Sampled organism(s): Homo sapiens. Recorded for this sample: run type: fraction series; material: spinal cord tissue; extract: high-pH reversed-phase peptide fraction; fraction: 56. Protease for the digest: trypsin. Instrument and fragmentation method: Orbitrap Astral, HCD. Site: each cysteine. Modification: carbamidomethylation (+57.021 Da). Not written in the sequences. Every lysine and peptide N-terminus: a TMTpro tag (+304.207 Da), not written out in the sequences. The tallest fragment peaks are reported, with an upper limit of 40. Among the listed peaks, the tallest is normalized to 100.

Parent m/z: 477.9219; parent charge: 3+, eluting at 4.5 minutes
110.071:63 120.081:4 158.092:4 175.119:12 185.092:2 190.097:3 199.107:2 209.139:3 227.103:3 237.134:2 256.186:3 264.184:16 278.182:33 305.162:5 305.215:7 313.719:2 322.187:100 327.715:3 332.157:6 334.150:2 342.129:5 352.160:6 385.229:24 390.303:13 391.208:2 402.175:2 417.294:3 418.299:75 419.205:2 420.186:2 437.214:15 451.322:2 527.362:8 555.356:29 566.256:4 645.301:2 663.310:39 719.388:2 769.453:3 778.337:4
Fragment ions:
322.187,y2
418.299,b1
110.071,imm(H)
663.310,y5
278.182,b2^2
555.356,b2
385.229,b4^2
437.214,y3
390.303,a1
175.119,y1
527.362,a2
305.215,tag ion
332.157,y5^2
352.160,internal-HVD
342.129,internal-DPE
305.162,y2-NH3
566.256,y4
120.081,imm(F)
158.092,y1-NH3
778.337,y6
769.453,b4
209.139,internal-HV-CO
227.103,internal-PE
327.715,b3^2
237.134,internal-HV
199.107,internal-PE-CO
420.186,y3-NH3
645.301,y5-H2O
419.205,y3-H2O
Interpretation: LHVDPEN(+0.98)FR (99%)
Mods: deamidation on N7
Chemical formula: C58[13C]7H99N15[15N]2O19
Precursor error: -2.8 ppm
Cleavages seen: 8 of 8
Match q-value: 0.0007
Measured neutral mass: 1430.744 Da
Order taken from the database: none